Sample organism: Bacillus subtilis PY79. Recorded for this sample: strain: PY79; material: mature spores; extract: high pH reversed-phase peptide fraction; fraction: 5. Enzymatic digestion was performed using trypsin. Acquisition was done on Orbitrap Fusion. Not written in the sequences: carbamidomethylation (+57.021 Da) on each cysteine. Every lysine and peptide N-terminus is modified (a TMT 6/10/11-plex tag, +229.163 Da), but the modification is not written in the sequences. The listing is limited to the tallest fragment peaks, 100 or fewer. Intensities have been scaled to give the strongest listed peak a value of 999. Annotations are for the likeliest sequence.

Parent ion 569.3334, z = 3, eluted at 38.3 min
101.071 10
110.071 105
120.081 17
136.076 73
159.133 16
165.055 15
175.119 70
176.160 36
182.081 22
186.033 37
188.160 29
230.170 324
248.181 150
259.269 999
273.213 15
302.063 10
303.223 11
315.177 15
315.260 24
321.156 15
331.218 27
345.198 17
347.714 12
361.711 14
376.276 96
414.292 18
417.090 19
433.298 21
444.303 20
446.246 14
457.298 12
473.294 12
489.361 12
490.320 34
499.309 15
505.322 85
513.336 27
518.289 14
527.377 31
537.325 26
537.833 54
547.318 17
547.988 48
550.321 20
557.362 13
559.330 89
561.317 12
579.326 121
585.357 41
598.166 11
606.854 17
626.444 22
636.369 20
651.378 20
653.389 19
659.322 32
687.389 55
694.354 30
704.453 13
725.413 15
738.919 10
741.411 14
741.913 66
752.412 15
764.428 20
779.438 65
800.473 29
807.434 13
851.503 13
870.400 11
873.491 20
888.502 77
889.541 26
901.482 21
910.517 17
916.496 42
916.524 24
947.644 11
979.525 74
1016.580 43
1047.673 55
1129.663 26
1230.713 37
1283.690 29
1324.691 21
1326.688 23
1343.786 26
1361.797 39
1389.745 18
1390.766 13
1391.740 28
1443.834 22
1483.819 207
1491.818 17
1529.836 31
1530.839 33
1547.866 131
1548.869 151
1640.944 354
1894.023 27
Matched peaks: 230.170 tag ion | 175.119 y1 | 1047.673 y7 | 1016.580 b5 | 1361.797 y10 | 1230.713 b7 | 659.322 b4 | 1343.786 b8 | 1129.663 b6 | 345.198 b1 | 606.854 b7-H2O^2 | 101.071 imm Q
Proposed peptide: DQADKITLTSR [90%]
Mods: only the fixed ones; Precursor error: +0.5 ppm; Share of listed intensity explained: 14%; Bond coverage: 7 of 10; Source protein: Ornithine aminotransferase (rocD, P38021); Position in protein: 70-80; Organism: Bacillus subtilis; Observed mass: 1704.978 Da